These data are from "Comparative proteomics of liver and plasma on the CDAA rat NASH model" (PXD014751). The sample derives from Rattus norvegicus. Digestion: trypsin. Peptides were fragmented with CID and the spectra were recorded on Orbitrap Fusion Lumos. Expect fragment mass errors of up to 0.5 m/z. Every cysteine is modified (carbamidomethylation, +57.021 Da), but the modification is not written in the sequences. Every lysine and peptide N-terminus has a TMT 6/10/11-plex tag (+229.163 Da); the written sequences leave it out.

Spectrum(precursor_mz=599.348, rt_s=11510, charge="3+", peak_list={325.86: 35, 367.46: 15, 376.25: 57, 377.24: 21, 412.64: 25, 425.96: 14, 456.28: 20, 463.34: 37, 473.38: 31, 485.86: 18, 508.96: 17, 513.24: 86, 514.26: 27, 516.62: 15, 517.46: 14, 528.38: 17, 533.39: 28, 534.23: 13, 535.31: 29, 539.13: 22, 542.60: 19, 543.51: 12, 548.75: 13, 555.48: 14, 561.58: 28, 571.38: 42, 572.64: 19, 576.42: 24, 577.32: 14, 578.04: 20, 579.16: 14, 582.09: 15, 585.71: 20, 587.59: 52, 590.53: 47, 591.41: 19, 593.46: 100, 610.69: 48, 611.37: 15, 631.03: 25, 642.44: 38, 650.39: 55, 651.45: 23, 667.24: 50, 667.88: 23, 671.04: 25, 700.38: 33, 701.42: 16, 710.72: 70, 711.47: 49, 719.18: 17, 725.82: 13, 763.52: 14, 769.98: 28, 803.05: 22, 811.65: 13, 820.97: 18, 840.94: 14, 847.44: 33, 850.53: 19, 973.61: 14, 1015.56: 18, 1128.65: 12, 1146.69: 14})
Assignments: 513.24 y5; 650.39 y6; 325.86 y6++; 763.52 y7; 850.53 y8; 425.96 y8++; 548.75 y10++; 571.38 b3; 700.38 b4; 847.44 b5; 1146.69 b8; 642.44 b9++; 811.65 b13++; 1015.56 b7-H2O; 1128.65 b8-H2O; 456.28 y4 or b2; 671.04 b10++ or y12++; 593.46 precursor-H2O+++; 514.26 y5 isotope; 651.45 y6 isotope; 701.42 b4 isotope
ID: LLDEFVSLHGPALR
Conf.: 0.99
Modifications: only the fixed ones | Share of listed intensity explained: 37% | Cleavages seen: 8 of 13 | From protein: Tubulin tyrosine ligase like 12 (Ttll12, D4A1Q9) | Protein positions: 71-84